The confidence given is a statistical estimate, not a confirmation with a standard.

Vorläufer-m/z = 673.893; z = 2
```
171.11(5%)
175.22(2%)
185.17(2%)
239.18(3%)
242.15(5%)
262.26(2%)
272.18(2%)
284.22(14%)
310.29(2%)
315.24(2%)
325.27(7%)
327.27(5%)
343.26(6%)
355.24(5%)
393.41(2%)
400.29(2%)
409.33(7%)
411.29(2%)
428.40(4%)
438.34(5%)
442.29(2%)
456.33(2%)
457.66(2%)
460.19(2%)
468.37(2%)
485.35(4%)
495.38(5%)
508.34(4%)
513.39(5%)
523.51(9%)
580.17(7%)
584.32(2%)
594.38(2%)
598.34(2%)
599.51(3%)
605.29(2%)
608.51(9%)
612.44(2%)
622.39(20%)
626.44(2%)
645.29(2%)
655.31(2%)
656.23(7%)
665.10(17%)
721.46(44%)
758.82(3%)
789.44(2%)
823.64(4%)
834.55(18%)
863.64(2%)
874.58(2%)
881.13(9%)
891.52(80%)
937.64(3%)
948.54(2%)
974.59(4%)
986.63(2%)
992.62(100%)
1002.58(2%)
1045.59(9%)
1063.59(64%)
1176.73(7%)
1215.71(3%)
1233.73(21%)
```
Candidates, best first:
- IGLATGIVNVFSR: 99%
Modifications: none
Formula: C61H103N17O17
Calculated mass: 1345.7718 Da
Matched intensity: 82%
Backbone bonds with an ion: 12 of 12
Residues whose order the peaks leave open: none
Interpreted peaks: 171.11 is b2, 175.22 is y1, 262.26 is y2, 284.22 is b3, 327.27 is a4, 355.24 is b4, 409.33 is y3, 428.40 is a5, 438.34 is b5-H2O, 456.33 is b5, 485.35 is a6, 495.38 is b6-H2O, 508.34 is y4, 513.39 is b6, 523.51 is y10-H2O 2+, 605.29 is y5-NH3, 608.51 is b7-H2O or y12-H2O 2+, 622.39 is y5, 626.44 is b7, 665.10 is precursor-H2O 2+, 721.46 is y6, 834.55 is y7, 891.52 is y8, 974.59 is y9-H2O, 992.62 is y9, 1045.59 is y10-H2O, 1063.59 is y10, 1176.73 is y11, 1215.71 is y12-H2O, 1233.73 is y12

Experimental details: Sample conditions: run type: fraction series; organism: Candidatus Nanohaloarchaeum antarcticus with Halorubrum lacusprofundi (enrichment co-culture); material: cells (whole cell protein extract); extract: SDS-PAGE gel slice, in-gel trypsin digest; fraction: gel slice below 52 kDa. Proteolysis was carried out with trypsin. Run on Orbitrap Fusion Lumos. Low-resolution MS/MS; allow 0.5 m/z on fragment masses.